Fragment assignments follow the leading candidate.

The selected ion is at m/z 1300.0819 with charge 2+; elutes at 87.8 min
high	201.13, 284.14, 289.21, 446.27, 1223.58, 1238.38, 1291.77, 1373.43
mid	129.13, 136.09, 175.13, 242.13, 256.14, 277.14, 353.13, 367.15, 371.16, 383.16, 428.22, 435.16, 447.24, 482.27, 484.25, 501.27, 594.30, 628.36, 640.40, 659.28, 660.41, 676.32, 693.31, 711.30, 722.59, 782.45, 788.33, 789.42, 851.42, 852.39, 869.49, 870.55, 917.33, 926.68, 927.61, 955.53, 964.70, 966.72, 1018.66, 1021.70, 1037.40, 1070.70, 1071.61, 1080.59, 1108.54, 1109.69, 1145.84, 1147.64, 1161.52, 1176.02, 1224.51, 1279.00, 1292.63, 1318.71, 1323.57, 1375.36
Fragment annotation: y1 = 175.13, y4 = 446.27, y7 = 852.39, y9 = 1037.40, y10 = 1108.54, y13^2 = 711.30, b5 = 659.28, b6 = 788.33, b7 = 917.33, b9-17 = 1161.52, a3 = 371.16, imm Y = 136.09, y4 M+1 = 447.24, y10 M+1 = 1109.69
First choice: [Gln->pyro-Glu]-QMREMEENFALEAANYQDTIGR
Certainty: 99%
Mods: cyclisation to pyroglutamate on the N-terminus
Elemental formula: C109H167N31O39S2
Observed mass: 2598.149 Da

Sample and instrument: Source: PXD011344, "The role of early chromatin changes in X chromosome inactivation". Origin (species): Mus musculus. Sample conditions: strain: TX1072 female embryonic stem cell line or derived clone; material: embryonic stem cell nuclear extract; extract: anti-FLAG immunoprecipitation, on-bead digest. Protein digestion was performed with trypsin. How were the spectra acquired? On Orbitrap Fusion, using HCD. Fragment masses are of low resolution, good to about 0.5 m/z.